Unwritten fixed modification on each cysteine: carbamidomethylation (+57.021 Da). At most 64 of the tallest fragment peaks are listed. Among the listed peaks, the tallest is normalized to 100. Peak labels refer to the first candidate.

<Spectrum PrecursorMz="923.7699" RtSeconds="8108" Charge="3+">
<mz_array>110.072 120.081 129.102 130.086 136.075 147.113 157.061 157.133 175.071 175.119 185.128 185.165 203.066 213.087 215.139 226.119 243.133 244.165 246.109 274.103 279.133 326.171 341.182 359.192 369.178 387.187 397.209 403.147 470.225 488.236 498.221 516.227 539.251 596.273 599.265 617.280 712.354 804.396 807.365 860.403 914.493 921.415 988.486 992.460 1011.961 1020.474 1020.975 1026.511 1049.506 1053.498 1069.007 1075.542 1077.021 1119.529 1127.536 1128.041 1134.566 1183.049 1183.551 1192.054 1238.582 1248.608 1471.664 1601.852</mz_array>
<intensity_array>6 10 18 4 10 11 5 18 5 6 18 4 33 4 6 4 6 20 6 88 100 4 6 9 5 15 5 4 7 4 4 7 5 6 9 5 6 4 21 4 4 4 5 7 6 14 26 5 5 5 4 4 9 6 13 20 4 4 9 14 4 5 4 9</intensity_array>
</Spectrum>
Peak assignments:
110.072: imm H
120.081: imm F
136.075: imm Y
157.133: int(AL-CO)
175.071: a2
185.128: int(AL)
203.066: b2
215.139: int(TL)
243.133: int(LE)
246.109: a3
274.103: b3
279.133: y2
359.192: a4
369.178: b4-H2O
387.187: b4
488.236: a5
498.221: b5-H2O
516.227: b5
539.251: y4
596.273: y5
599.265: b6-H2O
617.280: b6
712.354: b7-H2O
807.365: y7
921.415: y8
1011.961: y17-NH3^2+
1020.474: y17^2+
1020.975: y17^2+ isotope
1049.506: y9
1077.021: y18^2+
1127.536: y19^2+
1128.041: y19^2+ isotope
1183.049: y20-H2O^2+
1183.551: y20-NH3^2+
1192.054: y20^2+
1248.608: y21^2+
1471.664: y12
Match: SDALETLGFLNHYQMKNPNGPYPY, probability 0.99
Mods: none
Formula: C126H181N31O38S
Error: -0.9 ppm
Explained intensity: 76%
Backbone bonds with an ion: 13 of 23
Source protein: Heterogeneous nuclear ribonucleoprotein L (HNRNPL, P14866)
Location: 553-576
Species: Homo sapiens
Precursor neutral mass: 2768.288 Da
Stretches of unproven order: S1-D2, G8-H12, Y13-M15, P18-N19, P21-Y22, P23-Y24

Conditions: organism=Homo sapiens. Conditions of this sample: method: strong cation exchange fractionation; extract: strong cation exchange peptide fraction; fraction: SCX fraction X. Precursor fragmentation: HCD.